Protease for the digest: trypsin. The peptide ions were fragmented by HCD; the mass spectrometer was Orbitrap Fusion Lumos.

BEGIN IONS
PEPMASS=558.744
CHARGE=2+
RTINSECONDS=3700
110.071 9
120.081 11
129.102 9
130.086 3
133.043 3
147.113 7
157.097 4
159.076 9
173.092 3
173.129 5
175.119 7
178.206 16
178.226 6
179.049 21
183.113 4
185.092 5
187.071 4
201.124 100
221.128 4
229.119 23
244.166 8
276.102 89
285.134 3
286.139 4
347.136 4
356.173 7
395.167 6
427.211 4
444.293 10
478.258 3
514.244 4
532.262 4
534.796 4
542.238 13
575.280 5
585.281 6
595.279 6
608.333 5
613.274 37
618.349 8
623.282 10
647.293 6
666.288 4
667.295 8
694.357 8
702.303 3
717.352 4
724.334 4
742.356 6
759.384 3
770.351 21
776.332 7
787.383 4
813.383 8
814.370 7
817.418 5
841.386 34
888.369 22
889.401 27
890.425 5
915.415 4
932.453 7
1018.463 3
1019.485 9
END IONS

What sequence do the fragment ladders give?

Precursor m/z 558.744, charge 2+, neutral mass 1115.473 Da.

y ladder from the C-terminus, baseline water + proton = 19.018:
y1 179.049: +160.031 = C(+57.02)
y2 276.102: +97.053 = P
y3 347.136: +71.034 = A
y(n) 702.303: +355.167 = a stretch of undetermined residues
y(n) 888.369: +186.066 = a gap, perhaps W, or A + D, or E + G
MH+ exceeds the last y ion by 228.11, corresponding to a gap, perhaps D + L/I, or E + V, or M + P

Here is the b series, read from the N-terminus and starting from a proton (1.007):
b2 229.119: +228.112 = a gap, perhaps D + L/I, or E + V, or M + P
b3 286.139: +57.020 = G
b(n) 623.282: +337.143 = a stretch of undetermined residues
b(n) 770.351: +147.069 = F
b(n) 841.386: +71.035 = A
From: last b ion; to: whole peptide (MH+ - H2O); difference: 257.08 = a gap, perhaps C(+57.02) + P, or E + Q

Joining the ladders at b 286.139 and y 702.303: 129.05 = E
Joining the ladders at b 623.282 and y 702.303: 208.10 = a gap, perhaps A + H

Reading, N- to C-terminus: [228.112]GE[208.10]FAPC[Carbamidomethyl] (unresolved stretches are given as masses).

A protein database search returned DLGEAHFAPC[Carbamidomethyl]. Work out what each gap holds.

- DL: calculated 228.111, observed 228.112
- AH: calculated 208.096, observed 208.10
Calculated mass 1115.471 Da; observed 1115.473 Da.

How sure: 0.99
Annotation: 110.071 (H immonium) | 120.081 (F immonium) | 133.043 (C(cam) immonium) | 159.076 (int(GE-CO)) | 179.049 (y1) | 187.071 (int(GE)) | 201.124 (a2) | 229.119 (b2) | 276.102 (y2) | 285.134 (int(HF)) | 286.139 (b3) | 347.136 (y3) | 356.173 (int(AHF)) | 395.167 (int(GEAH)) | 427.211 (int(AHFA)) | 623.282 (b6) | 702.303 (y6) | 742.356 (a7) | 770.351 (b7) | 841.386 (b8) | 888.369 (y8)